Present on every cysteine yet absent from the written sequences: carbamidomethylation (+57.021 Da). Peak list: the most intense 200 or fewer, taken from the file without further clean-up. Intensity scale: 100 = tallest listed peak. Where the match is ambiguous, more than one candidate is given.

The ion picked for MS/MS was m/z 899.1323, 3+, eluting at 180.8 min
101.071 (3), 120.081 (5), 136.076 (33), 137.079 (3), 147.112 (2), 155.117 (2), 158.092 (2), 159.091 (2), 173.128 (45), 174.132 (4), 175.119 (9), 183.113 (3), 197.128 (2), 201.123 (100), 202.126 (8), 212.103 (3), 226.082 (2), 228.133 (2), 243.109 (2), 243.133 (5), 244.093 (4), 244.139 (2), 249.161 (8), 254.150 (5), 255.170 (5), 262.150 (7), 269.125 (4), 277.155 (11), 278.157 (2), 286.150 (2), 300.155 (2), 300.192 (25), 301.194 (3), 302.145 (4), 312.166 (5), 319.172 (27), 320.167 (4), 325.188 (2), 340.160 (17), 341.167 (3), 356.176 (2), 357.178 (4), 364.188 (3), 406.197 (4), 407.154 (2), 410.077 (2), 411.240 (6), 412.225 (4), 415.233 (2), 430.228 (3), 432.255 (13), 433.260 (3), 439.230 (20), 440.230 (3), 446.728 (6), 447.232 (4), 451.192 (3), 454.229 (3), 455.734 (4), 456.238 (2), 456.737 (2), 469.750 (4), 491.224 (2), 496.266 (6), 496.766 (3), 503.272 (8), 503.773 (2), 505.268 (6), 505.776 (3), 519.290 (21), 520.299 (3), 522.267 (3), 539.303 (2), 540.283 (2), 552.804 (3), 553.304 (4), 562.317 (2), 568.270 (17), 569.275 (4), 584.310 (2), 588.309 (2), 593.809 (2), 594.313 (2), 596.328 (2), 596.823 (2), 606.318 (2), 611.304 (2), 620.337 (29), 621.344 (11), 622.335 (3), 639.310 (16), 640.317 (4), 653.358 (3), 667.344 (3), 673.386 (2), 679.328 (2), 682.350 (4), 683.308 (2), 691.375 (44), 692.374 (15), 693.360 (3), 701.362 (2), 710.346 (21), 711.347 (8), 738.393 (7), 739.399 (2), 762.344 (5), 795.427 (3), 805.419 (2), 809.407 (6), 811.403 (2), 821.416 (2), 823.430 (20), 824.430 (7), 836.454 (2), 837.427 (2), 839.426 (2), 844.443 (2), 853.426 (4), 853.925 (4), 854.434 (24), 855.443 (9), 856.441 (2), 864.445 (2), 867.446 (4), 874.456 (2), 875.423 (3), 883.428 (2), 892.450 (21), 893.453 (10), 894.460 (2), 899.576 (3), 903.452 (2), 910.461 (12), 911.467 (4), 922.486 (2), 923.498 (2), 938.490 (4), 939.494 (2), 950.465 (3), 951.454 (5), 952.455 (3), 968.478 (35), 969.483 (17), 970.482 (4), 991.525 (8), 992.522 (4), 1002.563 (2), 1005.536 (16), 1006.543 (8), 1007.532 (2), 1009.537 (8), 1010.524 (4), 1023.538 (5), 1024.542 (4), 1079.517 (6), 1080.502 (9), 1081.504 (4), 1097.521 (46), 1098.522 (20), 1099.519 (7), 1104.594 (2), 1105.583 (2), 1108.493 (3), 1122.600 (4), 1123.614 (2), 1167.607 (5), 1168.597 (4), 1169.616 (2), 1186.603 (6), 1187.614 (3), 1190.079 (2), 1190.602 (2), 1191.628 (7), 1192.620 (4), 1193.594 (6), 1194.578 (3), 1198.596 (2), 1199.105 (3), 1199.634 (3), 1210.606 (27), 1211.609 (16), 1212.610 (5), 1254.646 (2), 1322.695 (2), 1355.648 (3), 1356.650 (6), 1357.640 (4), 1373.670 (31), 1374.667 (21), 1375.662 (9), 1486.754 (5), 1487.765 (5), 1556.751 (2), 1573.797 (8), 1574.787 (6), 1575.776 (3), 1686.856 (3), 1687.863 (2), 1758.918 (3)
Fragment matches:
y(1) +R 175.119
y(2) +S 262.150
y(3) +G 319.172
y(4) +L 432.255
y(5) +S 519.290
y(6) +T 620.337
y(7) +A 691.375
y(8) +Y 854.434
y(9) +N 968.478
y(10) +E 1097.521
y(11) +L 1210.606
y(12) +Y 1373.670
y(13) +I 1486.754
y(14) +S 1573.797
y(15) +L 1686.856
y(24)^2+ 1198.596
b(2) +TV 201.123
b(3) +V 300.192
b(10) 867.446
b(11) +A 938.490
b(12) +A 1009.537
b(13) +L 1122.600
y(1)-17 158.092
y(2)-18 244.139
y(3)-17 302.145
y(4)-17 415.233
y(9)-18 950.465
y(9)-17 951.454
y(10)-18 1079.517
y(10)-17 1080.502
y(11)-17 1193.594
y(12)-18 1355.648
y(12)-17 1356.650
y(14)-17 1556.751
y(24)-17^2+ 1190.079
b(2)-18 183.113
b(12)-18 991.525
b(13)-18 1104.594
b(14)-18 1191.628
a(2) 173.128
internal-VP 197.128
internal-PGG 212.103
internal-EN-18 226.082
internal-GAV 228.133
internal-GGGA 243.109
internal-LE 243.133
internal-EN 244.093
internal-IY-28 249.161
internal-VPG 254.150
internal-PGGG 269.125
internal-IY 277.155
internal-AVE 300.155
internal-PGGGA 340.160
internal-LEN 357.178
internal-SIY 364.188
internal-YLE 406.197
internal-ENY 407.154
internal-PGGGAV 439.230
immonium Y 136.076
immonium Y iso1 137.079
a(2) iso1 174.132
b(2) iso1 202.126
internal-IY iso1 278.157
b(3) iso1 301.194
internal-PGGGA iso1 341.167
y(4) iso1 433.260
internal-PGGGAV iso1 440.230
y(6) iso1 621.344
y(7) iso1 692.374
y(8) iso1 855.443
y(8) iso2 856.441
b(11) iso1 939.494
y(9)-17 iso1 952.455
y(9) iso1 969.483
y(9) iso2 970.482
b(12)-18 iso1 992.522
y(10)-17 iso1 1081.504
y(10) iso1 1098.522
y(10) iso2 1099.519
y(24)^2+ iso1 1199.105
y(11) iso1 1211.609
y(11) iso2 1212.610
y(12) iso1 1374.667
y(12) iso2 1375.662
y(13) iso1 1487.765
y(14) iso1 1574.787
y(15) iso1 1687.863
Peptide: TVVPGGGAVEAALSIYLENYATSLGSR, very strong, 99%
Monoisotopic mass: 2694.3865 Da
Precursor mass error: -4.2 ppm
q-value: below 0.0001
Protein match: T-complex protein 1 subunit alpha (DPMN_102628, A0A9D4LJC9)
Protein positions: 410-436
Neutral mass: 2694.375 Da
Order not shown by the fragments: T1-V2, P4-E10

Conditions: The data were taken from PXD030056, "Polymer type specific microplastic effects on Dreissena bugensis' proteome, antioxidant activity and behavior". The specimen is from Dreissena rostriformis bugensis. Recorded for this sample: material: digestive gland. Digestion enzyme: trypsin. MS/MS acquired on Q Exactive HF-X.